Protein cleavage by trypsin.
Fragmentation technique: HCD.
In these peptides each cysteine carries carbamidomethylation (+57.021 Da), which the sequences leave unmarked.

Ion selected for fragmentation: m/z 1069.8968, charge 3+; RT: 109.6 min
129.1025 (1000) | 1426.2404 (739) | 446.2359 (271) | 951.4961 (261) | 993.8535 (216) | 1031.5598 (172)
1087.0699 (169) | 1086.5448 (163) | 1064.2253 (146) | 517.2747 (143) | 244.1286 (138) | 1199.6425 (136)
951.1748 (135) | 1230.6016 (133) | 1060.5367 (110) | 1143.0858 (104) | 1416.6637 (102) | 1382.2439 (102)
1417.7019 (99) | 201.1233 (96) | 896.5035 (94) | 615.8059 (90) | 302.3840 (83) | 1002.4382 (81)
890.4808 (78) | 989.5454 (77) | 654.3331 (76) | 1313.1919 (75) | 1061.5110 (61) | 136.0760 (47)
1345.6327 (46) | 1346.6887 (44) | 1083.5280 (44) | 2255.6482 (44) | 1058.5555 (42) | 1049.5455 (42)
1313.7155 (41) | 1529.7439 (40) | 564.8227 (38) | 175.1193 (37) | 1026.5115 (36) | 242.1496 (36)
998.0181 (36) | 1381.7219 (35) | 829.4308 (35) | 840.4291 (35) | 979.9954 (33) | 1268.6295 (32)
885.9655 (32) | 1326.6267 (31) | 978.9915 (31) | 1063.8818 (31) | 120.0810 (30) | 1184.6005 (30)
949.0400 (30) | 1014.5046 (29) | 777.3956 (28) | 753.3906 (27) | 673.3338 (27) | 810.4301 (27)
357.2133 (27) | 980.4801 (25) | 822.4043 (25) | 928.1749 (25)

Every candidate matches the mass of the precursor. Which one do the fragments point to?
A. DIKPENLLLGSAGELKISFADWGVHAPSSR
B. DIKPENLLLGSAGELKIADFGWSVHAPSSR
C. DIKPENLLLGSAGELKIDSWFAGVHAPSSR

Answer: B

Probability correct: 99%
Matched peaks: 120.0810: imm(F), 175.1193: y1, 201.1233: a2, 357.2133: b3, 446.2359: y4, 517.2747: y5, 615.8059: y11^2, 654.3331: y6, 753.3906: y7, 810.4301: b7, 829.4308: y15^2, 840.4291: y8, 885.9655: y16^2, 896.5035: b17^2, 978.9915: y18^2, 989.5454: b19^2, 993.8535: y28^3, 1014.5046: y19^2, 1026.5115: y9, 1031.5598: y29^3, 1063.8818: precursor-18^3, 1064.2253: precursor-17^3, 1083.5280: y10, 1086.5448: y21^2, 1143.0858: y22^2, 1199.6425: y23^2, 1230.6016: y11, 1313.1919: y25^2, 1345.6327: y12, 1381.7219: b26^2, 1416.6637: y13, 1417.7019: y27-17^2, 1426.2404: y27^2, 1529.7439: y14